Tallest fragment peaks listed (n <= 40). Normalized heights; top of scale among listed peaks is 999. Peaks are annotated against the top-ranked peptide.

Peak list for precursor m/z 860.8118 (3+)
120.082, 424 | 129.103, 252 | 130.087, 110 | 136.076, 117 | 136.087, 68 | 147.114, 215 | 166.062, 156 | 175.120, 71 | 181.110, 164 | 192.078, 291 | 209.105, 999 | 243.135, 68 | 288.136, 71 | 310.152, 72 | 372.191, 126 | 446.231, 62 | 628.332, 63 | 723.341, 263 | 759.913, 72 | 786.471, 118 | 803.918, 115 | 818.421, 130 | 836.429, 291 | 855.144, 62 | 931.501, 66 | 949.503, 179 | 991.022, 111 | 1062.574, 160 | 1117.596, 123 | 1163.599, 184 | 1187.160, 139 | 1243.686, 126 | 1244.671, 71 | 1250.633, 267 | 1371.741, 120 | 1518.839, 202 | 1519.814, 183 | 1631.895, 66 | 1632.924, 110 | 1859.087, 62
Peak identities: 147.114 (y1); 786.471 (y7); 1243.686 (y11); 1371.741 (y12); 1518.839 (y13); 759.913 (y13^2+); 1631.895 (y14); 209.105 (b2); 310.152 (b3); 723.341 (b8); 836.429 (b9); 949.503 (b10); 1062.574 (b11); 129.103 (y1-H2O); 130.087 (y1-NH3); 818.421 (b9-H2O); 931.501 (b10-H2O); 181.110 (a2); 855.144 (prec-NH3^3+); 120.082 (F immonium)
Candidate: AHTDAGGIILLFQDDKVS[+27.9949]GLQLLK (prob. 35%)
Measured neutral mass: 2579.414 Da

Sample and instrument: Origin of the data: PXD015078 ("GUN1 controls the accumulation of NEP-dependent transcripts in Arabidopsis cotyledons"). Species of origin: Arabidopsis thaliana. Soluble protein extracts from 6-day-old seedlings grown on plates with or without the plastid translation inhibitor lincomycin were analysed by DDA proteomics to find chloroplast transit peptide fragments. Wild type and gun1 mutants were compared; the runs here are wild type (Col-0) only. Conditions of this sample: strain: Col-0; genotype: wild type; material: seedlings (cotyledons); treatment: lincomycin; time: 6 days after sowing; extract: soluble protein fraction. The sample was digested using trypsin. The data come from Q Exactive.